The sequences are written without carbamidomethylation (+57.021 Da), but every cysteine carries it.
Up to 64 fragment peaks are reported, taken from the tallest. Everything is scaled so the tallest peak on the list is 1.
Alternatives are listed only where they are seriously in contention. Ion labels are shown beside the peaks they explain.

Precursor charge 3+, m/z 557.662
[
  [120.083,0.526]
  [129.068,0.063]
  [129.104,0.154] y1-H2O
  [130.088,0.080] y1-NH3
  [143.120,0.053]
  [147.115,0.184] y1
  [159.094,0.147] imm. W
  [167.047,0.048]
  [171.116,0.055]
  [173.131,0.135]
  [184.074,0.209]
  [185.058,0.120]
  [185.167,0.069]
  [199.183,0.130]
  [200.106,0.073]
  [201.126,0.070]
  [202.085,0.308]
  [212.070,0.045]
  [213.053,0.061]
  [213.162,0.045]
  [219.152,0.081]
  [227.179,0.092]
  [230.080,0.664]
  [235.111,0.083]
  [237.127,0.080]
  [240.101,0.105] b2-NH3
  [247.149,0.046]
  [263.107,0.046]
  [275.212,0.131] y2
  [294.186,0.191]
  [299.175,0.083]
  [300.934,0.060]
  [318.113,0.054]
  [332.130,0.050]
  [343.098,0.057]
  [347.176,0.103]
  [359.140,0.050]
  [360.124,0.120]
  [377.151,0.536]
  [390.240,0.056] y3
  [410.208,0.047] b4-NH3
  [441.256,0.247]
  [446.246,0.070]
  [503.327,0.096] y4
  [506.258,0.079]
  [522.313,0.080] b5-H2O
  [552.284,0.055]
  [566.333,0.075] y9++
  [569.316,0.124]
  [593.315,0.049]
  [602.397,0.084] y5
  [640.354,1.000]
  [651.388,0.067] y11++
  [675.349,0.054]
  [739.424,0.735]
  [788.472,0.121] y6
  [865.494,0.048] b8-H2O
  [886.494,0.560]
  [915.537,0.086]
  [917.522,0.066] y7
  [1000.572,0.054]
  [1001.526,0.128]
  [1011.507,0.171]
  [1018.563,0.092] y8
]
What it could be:
  QQLGILTEWVLDKK (firm, 99%)
Calculated monoisotopic mass: 1669.9403 Da | Matched intensity: 17% | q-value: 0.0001 | Neutral mass: 1669.964 Da | Stretches of unproven order: Q1-L3, G4-I5
Likely co-fragmented peptide: NDFVAQFFK, charge 2, m/z 558.29; its peaks: b2 = 230.080, y2 = 294.186, b3 = 377.151, y3 = 441.256, y4 = 569.316, y5 = 640.354, y6 = 739.424, y7 = 886.494, y8 = 1001.526

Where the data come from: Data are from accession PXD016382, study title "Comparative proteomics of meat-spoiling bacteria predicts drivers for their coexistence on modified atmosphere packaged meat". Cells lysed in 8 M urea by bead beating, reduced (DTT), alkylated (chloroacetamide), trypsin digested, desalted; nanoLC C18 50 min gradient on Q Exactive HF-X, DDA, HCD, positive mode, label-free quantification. Sample conditions: material: bacterial cells; medium: meat simulation medium; time: exponential growth phase. Digestion enzyme: trypsin. Acquisition: HCD on Q Exactive HF-X.